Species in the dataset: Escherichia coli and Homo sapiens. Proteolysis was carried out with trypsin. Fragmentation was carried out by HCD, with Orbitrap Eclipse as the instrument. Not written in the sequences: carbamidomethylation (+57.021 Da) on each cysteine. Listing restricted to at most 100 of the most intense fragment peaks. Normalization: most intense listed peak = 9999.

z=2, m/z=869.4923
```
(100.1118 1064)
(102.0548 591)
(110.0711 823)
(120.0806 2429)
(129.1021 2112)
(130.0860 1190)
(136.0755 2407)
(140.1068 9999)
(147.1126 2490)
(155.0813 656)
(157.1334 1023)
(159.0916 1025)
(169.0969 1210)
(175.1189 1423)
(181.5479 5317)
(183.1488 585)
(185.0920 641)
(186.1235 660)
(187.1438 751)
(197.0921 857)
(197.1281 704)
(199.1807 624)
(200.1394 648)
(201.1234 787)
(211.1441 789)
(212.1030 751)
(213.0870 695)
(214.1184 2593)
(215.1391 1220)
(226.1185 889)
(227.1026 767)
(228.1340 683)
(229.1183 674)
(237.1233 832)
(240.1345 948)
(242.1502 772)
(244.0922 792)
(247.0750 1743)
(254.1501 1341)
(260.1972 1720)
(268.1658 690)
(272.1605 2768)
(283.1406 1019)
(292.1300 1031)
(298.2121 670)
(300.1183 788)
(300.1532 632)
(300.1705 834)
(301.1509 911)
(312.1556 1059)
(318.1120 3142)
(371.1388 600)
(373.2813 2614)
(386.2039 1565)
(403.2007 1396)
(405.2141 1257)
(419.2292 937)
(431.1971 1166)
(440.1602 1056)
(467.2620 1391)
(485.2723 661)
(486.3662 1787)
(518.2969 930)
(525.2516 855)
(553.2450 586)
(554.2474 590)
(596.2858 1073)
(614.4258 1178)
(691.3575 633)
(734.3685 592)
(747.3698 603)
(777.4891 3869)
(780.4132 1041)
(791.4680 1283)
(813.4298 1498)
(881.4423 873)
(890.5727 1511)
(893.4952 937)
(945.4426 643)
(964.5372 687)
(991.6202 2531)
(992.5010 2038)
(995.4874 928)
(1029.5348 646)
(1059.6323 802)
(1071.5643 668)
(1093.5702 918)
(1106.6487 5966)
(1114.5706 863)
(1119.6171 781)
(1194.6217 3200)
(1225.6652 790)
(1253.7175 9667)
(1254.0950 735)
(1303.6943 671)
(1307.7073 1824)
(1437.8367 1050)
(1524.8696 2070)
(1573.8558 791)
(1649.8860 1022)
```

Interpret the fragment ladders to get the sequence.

Neutral mass 1736.970 Da (precursor m/z 869.4923, 2+).

y ladder, starting at 19.018 for water plus a proton, read from the C-terminus:
y1 147.1126: +128.0948 = K
y2 260.1972: +113.0846 = L/I
y3 373.2813: +113.0841 = L/I
y4 486.3662: +113.0849 = L/I
y5 614.4258: +128.0596 = Q
y6 777.4891: +163.0633 = Y
y7 890.5727: +113.0836 = L/I
y8 991.6202: +101.0475 = T
y9 1106.6487: +115.0285 = D
y10 1253.7175: +147.0688 = F
y? 1437.8367: +184.1192 = maybe A + L/I; order not shown
y? 1524.8696: +87.0329 = S
From the last y ion to the intact peptide (MH+): 213.11 = maybe G + R, or N + V; order not shown

The b series goes from the N-terminus, and its starting value is a proton (1.007):
b2 214.1184: +213.1111 = maybe G + R, or N + V; order not shown
b3 301.1509: +87.0325 = S
b? 485.2723: +184.1214 = maybe A + L/I; order not shown
b? 747.3698: +262.0975 = maybe D + F, or M + M; order not shown

Putting the steps together: [213.1111]S[184.1214]FDTLYQLLLK. This is not a full sequence. Mass does not tell L from I, so L stands for either.

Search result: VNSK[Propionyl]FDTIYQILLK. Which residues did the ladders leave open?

Gap 213.1111 -> VN (213.111)
Gap 184.1214 -> K[Propionyl] (184.121)
The peptide's calculated mass is 1736.971 Da.

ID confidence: 0.90
Marked peaks: {"147.1126": "y1+", "260.1972": "y2+", "373.2813": "y3+", "486.3662": "y4+", "614.4258": "y5+", "777.4891": "y6+", "890.5727": "y7+", "991.6202": "y8+", "1106.6487": "y9+", "1253.7175": "y10+", "1437.8367": "y11+", "1524.8696": "y12+", "214.1184": "b2+", "301.1509": "b3+", "485.2723": "b4+", "747.3698": "b6+", "129.1021": "y1-H2O+", "130.0860": "y1-NH3+", "197.0921": "b2-NH3+", "283.1406": "b3-H2O+", "467.2620": "b4-H2O+", "1573.8558": "b13-H2O+", "186.1235": "a2+", "386.2039": "NSK[Propionyl] internal", "405.2141": "IYQ internal", "419.2292": "SK[Propionyl]F internal", "518.2969": "IYQI internal", "120.0806": "imm. F", "136.0755": "imm. Y"}